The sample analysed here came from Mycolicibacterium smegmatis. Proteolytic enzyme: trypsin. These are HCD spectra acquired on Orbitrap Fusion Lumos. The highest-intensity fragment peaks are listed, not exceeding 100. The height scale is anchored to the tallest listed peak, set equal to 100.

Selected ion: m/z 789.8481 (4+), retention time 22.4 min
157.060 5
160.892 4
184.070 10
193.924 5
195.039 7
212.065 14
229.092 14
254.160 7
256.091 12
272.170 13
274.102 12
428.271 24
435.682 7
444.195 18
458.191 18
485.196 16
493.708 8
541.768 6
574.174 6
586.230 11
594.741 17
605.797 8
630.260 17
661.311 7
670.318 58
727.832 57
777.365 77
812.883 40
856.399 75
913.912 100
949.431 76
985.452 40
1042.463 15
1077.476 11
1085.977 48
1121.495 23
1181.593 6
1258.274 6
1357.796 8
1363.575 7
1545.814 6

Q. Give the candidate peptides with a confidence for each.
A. {"NNDDDKNVASDAADSAVDEQNGPAAEDRPR": 0.99}

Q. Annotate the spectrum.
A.
ion	m/z
b2-NH3+	212.065
b2+	229.092
y2-H2O+	254.160
int ASD-H2O	256.091
y2+	272.170
int ASD	274.102
y3+	428.271
b8++	458.191
b9-NH3++	485.196
b9++	493.708
y10++	541.768
b5+	574.174
b11-NH3++	586.230
b11++	594.741
y11++	605.797
b12++	630.260
y12-H2O++	661.311
y12++	670.318
y13++	727.832
y14++	777.365
y15++	812.883
y16++	856.399
y17++	913.912
y18++	949.431
y20++	1042.463
y21++	1085.977
y22++	1121.495

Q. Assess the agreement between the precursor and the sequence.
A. Theory gives m/z 789.8479; the error is then +0.3 ppm.

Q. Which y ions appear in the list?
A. y2, y3, y10, y11, y12, y13, y14, y15, y16, y17, y18, y20, y21 and y22.